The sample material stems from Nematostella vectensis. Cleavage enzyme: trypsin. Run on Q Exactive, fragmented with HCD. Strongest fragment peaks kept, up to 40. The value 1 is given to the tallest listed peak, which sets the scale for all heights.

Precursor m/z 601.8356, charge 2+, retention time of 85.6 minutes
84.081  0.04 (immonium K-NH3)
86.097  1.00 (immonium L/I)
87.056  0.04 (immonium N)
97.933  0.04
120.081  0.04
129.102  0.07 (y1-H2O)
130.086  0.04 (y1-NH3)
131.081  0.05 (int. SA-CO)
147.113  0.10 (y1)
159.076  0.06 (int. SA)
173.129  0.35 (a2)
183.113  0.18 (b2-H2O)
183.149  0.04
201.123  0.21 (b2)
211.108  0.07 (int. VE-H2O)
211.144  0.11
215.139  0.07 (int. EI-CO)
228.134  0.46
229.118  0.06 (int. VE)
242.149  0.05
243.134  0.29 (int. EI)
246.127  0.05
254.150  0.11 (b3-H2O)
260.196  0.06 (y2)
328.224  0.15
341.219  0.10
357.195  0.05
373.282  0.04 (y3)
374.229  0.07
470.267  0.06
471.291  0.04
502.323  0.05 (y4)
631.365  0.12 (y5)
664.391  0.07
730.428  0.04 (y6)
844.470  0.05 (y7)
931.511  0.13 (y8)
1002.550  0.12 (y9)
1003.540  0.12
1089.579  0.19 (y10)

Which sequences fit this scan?
ISASNVEEILK - secure, 99%

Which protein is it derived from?
Uncharacterized protein (NEMVEDRAFT_v1g240030, A7RQV5), residues 575 to 585.

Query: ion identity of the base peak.
The ion immonium L/I gives the peak at m/z 86.097; it corresponds to the immonium ion of leucine or isoleucine.

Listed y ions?
y1, y2, y3, y4, y5, y6, y7, y8, y9 and y10.